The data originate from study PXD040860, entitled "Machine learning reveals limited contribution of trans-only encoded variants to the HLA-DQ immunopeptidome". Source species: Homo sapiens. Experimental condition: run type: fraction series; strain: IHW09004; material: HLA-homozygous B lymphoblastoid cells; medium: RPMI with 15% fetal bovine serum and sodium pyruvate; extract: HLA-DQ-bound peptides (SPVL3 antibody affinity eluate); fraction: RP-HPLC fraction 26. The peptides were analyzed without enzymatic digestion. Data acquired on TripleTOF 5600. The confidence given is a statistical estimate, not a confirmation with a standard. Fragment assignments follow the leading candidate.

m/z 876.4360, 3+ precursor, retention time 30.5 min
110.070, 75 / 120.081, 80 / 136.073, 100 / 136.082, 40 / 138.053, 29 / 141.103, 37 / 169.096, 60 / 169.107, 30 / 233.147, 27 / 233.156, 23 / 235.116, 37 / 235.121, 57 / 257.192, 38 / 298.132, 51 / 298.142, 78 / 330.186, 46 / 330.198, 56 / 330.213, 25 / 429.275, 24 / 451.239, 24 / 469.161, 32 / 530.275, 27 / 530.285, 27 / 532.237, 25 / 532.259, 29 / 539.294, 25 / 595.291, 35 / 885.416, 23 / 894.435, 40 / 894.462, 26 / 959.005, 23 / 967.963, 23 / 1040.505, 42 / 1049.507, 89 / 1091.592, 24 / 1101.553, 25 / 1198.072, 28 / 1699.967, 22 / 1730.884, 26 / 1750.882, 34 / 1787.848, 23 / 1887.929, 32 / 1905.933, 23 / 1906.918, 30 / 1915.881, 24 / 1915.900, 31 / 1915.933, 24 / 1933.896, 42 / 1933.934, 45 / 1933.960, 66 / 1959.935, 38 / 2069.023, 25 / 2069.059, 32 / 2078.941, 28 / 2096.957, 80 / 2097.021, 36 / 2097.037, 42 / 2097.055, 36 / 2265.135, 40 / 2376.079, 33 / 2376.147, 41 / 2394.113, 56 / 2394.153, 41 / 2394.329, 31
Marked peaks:
233.147 y_2 +IT
530.285 y_5 +PAE
235.121 b_2 +HP
1101.553 b_10
1730.884 b_15
1787.848 b_16 +G
894.435 b_16(2+)
967.963 b_17(2+) +F
1049.507 b_18(2+) +Y
1198.072 b_21(2+) +PAE
2376.147 y_21-NH3
330.198 b_3-H2O
532.259 b_5-H2O
885.416 b_16-H2O(2+)
1040.505 b_18-H2O(2+)
298.142 internal-PAE
110.070 immonium H
120.081 immonium F
136.073 immonium Y
Match: HPISDHEATLRCWALGFYPAEIT
Certainty: 0.45
Other possibilities: HPLSDHEATLRCWALGFYPAEIT (confidence 0.45)
The sequence fits with Ile and with Leu.
Observed mass: 2626.286 Da